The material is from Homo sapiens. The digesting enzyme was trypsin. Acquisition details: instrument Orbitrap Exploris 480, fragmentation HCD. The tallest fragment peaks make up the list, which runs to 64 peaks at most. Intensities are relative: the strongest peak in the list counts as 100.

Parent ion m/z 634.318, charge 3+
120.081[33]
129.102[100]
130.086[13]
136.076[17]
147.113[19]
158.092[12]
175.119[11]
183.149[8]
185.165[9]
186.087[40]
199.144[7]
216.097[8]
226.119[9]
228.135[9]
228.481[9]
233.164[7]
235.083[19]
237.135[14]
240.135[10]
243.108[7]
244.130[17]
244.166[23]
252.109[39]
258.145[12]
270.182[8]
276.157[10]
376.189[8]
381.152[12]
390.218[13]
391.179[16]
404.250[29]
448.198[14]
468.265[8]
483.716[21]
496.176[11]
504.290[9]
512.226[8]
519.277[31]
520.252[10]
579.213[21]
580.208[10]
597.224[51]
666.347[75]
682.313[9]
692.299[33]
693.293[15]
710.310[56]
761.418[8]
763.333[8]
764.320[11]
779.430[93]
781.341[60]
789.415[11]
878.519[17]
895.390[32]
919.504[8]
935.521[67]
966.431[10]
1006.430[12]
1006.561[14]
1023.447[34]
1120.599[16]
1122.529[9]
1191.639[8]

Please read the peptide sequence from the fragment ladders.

A neutral mass of 1899.932 Da follows from the precursor at m/z 634.318 with charge 3+.

The y series goes from the C-terminus, and its starting value is water plus a proton (19.018):
y1 147.113: +128.095 = K
y2 276.157: +129.044 = E
y3 404.250: +128.093 = K
y4 519.277: +115.027 = D
y5 666.347: +147.070 = F
y6 779.430: +113.083 = L/I
y? 935.521: +156.091 = perhaps R, or G + V (order unknown)
y? 1006.561: +71.040 = A
y? 1120.599: +114.038 = N
y? 1191.639: +71.040 = A
Step from the last y ion to MH+: 709.30 = residues left unassigned

b ladder from the N-terminus, baseline proton = 1.007:
b2 252.109: +251.102 = perhaps H + N (order unknown)
b3 381.152: +129.043 = E
b4 496.176: +115.024 = D
b5 597.224: +101.048 = T
b6 710.310: +113.086 = L/I
b7 781.341: +71.031 = A
b8 895.390: +114.049 = N
b9 966.431: +71.041 = A
b10 1023.447: +57.016 = G
b11 1122.529: +99.082 = V

Reading, N- to C-terminus: {251.102}EDTLANAGVLFDKEK (unresolved stretches are given as masses). Mass does not tell L from I, so L stands for either.

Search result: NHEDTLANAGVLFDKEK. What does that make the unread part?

NH weighs 251.102, for the gap of 251.102.
Calculated mass 1899.933 Da; observed 1899.932 Da.

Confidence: almost certain, 99%
Explained peaks:
* 129.102 = y1-H2O
* 779.430 = y6
* 666.347 = y5
* 935.521 = y8
* 781.341 = b7
* 710.310 = b6
* 597.224 = b5
* 186.087 = AN internal
* 252.109 = b2
* 1023.447 = b10
* 692.299 = b6-H2O
* 120.081 = imm. F
* 895.390 = b8
* 519.277 = y4
* 404.250 = y3
* 483.716 = b9^2
* 579.213 = b5-H2O
* 147.113 = y1
* 235.083 = b2-NH3
* 244.130 = DK internal
* 1120.599 = y10
* 391.179 = b7^2
* 693.293 = b6-NH3
* 448.198 = b8^2
* 1006.561 = y9
* 130.086 = y1-NH3
* 390.218 = y6^2
* 158.092 = AN-CO internal
* 381.152 = b3
* 258.145 = y2-H2O
* 1006.430 = b10-NH3
* 496.176 = b4
* 764.320 = b7-NH3
* 580.208 = b5-NH3
* 966.431 = b9
* 276.157 = y2
* 682.313 = a6
* 228.135 = AGV internal
* 1122.529 = b11
* 763.333 = b7-H2O
* 512.226 = b10^2
* 376.189 = LFD internal
* 761.418 = y6-H2O
* 1191.639 = y11
* 468.265 = y8^2
* 270.182 = GVL internal
* 243.108 = NAG internal